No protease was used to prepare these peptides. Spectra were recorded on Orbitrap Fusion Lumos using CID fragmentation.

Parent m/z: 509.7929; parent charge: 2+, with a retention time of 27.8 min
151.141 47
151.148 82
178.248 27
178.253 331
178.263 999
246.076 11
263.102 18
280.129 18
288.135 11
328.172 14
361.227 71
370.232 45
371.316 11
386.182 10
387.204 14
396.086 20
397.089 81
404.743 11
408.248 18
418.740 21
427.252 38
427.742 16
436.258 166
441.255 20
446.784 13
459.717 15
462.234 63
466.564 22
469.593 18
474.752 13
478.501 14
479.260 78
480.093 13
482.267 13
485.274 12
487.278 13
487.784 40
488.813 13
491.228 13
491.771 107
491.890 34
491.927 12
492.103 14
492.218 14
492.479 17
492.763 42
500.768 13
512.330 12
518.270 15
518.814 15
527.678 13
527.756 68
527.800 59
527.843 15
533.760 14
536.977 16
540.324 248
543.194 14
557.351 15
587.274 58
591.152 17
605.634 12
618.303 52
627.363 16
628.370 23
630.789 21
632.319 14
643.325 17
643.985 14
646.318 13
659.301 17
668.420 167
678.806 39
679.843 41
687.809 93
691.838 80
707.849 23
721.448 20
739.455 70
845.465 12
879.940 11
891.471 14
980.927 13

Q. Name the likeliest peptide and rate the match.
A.
1. GRNIVKANF - 99%

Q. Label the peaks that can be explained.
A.
mz,ion
263.102,y2-NH3
280.129,y2
328.172,b3
361.227,b7-H2O^2+
370.232,b7^2+
418.740,b8-NH3^2+
427.252,b8^2+
441.255,b4
462.234,y4-NH3
479.260,y4
512.330,a5
540.324,b5
668.420,b6
721.448,b7-H2O
739.455,b7

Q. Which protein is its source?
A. Plexin-D1 (PLXND1, Q9Y4D7), residues 689 to 697.

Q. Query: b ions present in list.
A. b3, b4, b5, b6, b7 and b8.

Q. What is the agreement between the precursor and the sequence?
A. A theoretical m/z of 509.7933 puts the error at -0.7 ppm.

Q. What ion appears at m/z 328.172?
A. m/z 328.172 = b3; the first 3 residues (GRN), charge 1+.